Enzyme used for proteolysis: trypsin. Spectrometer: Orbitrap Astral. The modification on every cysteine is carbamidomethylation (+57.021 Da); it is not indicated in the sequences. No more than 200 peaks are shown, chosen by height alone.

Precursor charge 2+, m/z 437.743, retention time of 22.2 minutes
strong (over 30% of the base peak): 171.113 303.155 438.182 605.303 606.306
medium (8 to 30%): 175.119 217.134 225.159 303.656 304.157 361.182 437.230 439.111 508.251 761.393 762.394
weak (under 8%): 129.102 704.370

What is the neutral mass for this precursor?
First m/z − 1.00728, then × 2: 873.471 Da.

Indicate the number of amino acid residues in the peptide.
Peptide length = 8 residues.

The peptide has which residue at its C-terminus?
R, that is, arginine.

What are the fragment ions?
y1 +R 175.119, y3 +GE 361.182, y4 +F 508.251, y5 +P 605.303, y5 2+ 303.155, y6 +V 704.370, y7 +G 761.393, b2 +IG 171.113, y5 2+ 13C 303.656, y5 2+ 13C2 304.157, y5 13C 606.306, y7 13C 762.394

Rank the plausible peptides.
IGVPFGER
Match confidence: confident, 99%

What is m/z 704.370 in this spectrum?
mz=704.370; ion=y6; description=the last 6 residues (VPFGER), charge 1+

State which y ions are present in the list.
y1, y3, y4, y5, y6 and y7.

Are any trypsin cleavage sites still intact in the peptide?
None.

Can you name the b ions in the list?
b2.